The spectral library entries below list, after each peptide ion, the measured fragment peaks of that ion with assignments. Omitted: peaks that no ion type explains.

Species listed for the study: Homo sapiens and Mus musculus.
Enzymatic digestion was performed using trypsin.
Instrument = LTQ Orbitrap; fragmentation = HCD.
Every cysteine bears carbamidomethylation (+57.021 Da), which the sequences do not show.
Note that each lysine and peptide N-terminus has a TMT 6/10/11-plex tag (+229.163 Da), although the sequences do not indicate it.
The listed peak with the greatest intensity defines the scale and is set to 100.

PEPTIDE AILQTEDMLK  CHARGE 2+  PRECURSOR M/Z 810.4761
230.17(100) [cleaved tag]
273.21(22) [a(1)]
301.21(58) [b(1)]
346.12(3) [internal TED]
376.28(31) [y(1)]
386.30(15) [a(2)]
414.29(41) [b(2)]
489.36(10) [y(2)]
499.38(3) [a(3)]
527.37(19) [b(3)]
620.40(20) [y(3)]
627.44(3) [a(4)]
655.43(14) [b(4)]
756.48(4) [b(5)]
864.47(4) [y(5)]
885.52(4) [b(6)]
965.51(8) [y(6)]
1000.55(14) [b(7)]
1076.55(4) [y(7)-NH3]
1093.57(3) [y(7)]
1131.60(6) [b(8)]
1132.59(8) [b(8) iso1]
1206.66(3) [y(8)]
Estimated probability: 0.99

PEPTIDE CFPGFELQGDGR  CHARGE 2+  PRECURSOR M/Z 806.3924
112.09(4) [R-NH3 immonium]
120.08(16) [F immonium]
158.09(16) [y(1)-NH3]
175.12(16) [y(1)]
215.11(8) [y(2)-NH3]
230.17(100) [cleaved tag]
232.14(80) [y(2)]
302.15(10) [internal FPG]
334.14(4) [internal GFE]
362.21(31) [a(1)]
387.16(4) [y(4)-NH3]
390.20(53) [b(1)]
404.19(4) [y(4)]
431.19(23) [internal PGFE]
509.27(26) [a(2)]
515.22(4) [y(5)-NH3]
532.25(4) [y(5)]
537.27(24) [b(2)]
544.27(6) [internal PGFEL]
645.33(19) [y(6)]
672.33(4) [internal PGFELQ]
691.34(22) [b(4)]
774.38(4) [y(7)]
810.42(12) [a(5)]
838.41(14) [b(5)]
921.44(4) [y(8)]
939.46(9) [a(6)]
967.45(26) [b(6)]
978.46(7) [y(9)]
1075.51(45) [y(10)]
1080.54(7) [b(7)]
1222.58(12) [y(11)]
Estimated probability: 0.99

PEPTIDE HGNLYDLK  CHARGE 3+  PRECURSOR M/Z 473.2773
110.07(8) [H immonium]
136.08(63) [Y immonium]
172.07(3) [internal GN]
184.12(14) [b(1)++]
212.63(6) [b(2)++]
230.17(52) [cleaved tag]
251.10(2) [internal YD-CO]
260.64(1) [b(3)-H2O++]
269.65(61) [b(3)++]
279.10(3) [internal YD]
326.19(6) [b(4)++]
339.23(5) [a(1)]
359.25(2) [y(1)-NH3]
367.23(19) [b(1)]
376.28(72) [y(1)]
424.25(17) [b(2)]
489.36(58) [y(2)]
510.30(18) [a(3)]
538.29(100) [b(3)]
586.38(4) [y(3)-H2O]
604.39(48) [y(3)]
623.38(24) [a(4)]
651.38(19) [b(4)]
749.44(2) [y(4)-H2O]
767.45(11) [y(4)]
929.47(3) [b(6)]
Estimated probability: 0.99

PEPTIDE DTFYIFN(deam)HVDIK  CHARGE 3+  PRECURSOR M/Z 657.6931
110.07(44) [H immonium]
120.08(16) [F immonium]
136.08(18) [Y immonium]
209.14(6) [internal HV-CO]
225.10(6) [internal N(deam)H-CO]
230.17(100) [cleaved tag]
237.13(4) [internal HV]
253.09(7) [internal N(deam)H]
263.10(2) [internal FN(deam)]
317.20(8) [a(1)]
345.20(6) [b(1)]
352.16(4) [internal N(deam)HV]
376.28(34) [y(1)]
400.16(5) [internal FN(deam)H]
418.25(2) [a(2)]
420.76(4) [y(5)++]
446.24(9) [b(2)]
467.19(2) [internal N(deam)HVD]
489.36(35) [y(2)]
565.32(7) [a(3)]
575.30(2) [b(3)-H2O]
593.31(32) [b(3)]
604.39(44) [y(3)]
634.81(7) [b(8)++]
703.46(21) [y(4)]
728.38(13) [a(4)]
741.86(4) [b(10)++]
756.38(55) [b(4)]
840.51(6) [y(5)]
841.46(4) [a(5)]
869.46(27) [b(5)]
955.54(4) [y(6)]
1016.53(7) [b(6)]
1102.61(3) [y(7)]
1131.56(44) [b(7)]
Estimated probability: 0.99